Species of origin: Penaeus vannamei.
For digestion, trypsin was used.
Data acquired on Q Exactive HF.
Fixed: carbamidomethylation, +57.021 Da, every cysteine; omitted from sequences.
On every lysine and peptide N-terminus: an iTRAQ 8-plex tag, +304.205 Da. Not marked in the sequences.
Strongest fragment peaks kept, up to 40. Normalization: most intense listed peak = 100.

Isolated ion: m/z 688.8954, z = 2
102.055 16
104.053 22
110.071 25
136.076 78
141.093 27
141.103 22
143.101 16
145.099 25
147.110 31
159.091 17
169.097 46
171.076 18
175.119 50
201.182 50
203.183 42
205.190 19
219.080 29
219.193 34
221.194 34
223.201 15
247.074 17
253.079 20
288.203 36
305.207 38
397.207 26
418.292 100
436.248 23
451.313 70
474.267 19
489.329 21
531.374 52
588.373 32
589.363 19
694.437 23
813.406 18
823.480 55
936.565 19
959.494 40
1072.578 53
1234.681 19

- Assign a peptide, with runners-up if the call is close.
  * LAWVEGELR (prob. 99%)

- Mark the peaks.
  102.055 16 E immonium
104.053 22 ?
110.071 25 ?
136.076 78 ?
141.093 27 ?
141.103 22 ?
143.101 16 ?
145.099 25 ?
147.110 31 ?
159.091 17 W immonium
169.097 46 ?
171.076 18 ?
175.119 50 y1+
201.182 50 ?
203.183 42 ?
205.190 19 ?
219.080 29 ?
219.193 34 ?
221.194 34 ?
223.201 15 ?
247.074 17 ?
253.079 20 ?
288.203 36 y2+
305.207 38 ?
397.207 26 ?
418.292 100 b1+
436.248 23 ?
451.313 70 ?
474.267 19 y4+
489.329 21 b2+
531.374 52 ?
588.373 32 ?
589.363 19 ?
694.437 23 ?
813.406 18 ?
823.480 55 ?
936.565 19 ?
959.494 40 y8+
1072.578 53 ?
1234.681 19 ?

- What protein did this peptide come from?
  26S proteasome non-ATPase regulatory subunit 6 (C7M84_014362, A0A423STL8), residues 275 to 283.

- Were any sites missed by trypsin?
  The peptide contains none.